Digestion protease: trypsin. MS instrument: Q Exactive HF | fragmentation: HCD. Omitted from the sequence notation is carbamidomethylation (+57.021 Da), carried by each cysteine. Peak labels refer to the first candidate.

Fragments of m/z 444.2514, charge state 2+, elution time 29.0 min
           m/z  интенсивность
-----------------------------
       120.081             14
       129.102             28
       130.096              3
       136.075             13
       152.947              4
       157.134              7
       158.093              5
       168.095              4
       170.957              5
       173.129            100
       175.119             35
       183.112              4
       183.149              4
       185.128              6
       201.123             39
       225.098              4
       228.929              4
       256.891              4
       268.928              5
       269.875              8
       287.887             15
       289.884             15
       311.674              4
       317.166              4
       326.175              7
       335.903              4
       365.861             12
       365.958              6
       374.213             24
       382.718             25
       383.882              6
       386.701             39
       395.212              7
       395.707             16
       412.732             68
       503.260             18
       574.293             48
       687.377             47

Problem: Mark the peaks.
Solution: y1+ 175.119, y3+ 374.213, y4+ 503.260, y5+ 574.293, y6+ 687.377, b2+ 201.123, y1-NH3+ 158.093, b2-H2O+ 183.112, a2+ 173.129, int. LA-CO 157.134, int. LA 185.128

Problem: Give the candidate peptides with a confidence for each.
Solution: {"SLLAEAQR": "99%"}

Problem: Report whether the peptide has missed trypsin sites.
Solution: None were missed.

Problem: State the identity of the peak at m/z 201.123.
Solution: m/z 201.123 is due to b2+, that is, the first 2 residues (SL), charge 1+.

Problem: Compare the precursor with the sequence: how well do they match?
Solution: The deviation from the calculated m/z of 444.2509 is +1.1 ppm.

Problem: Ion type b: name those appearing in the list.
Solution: b2.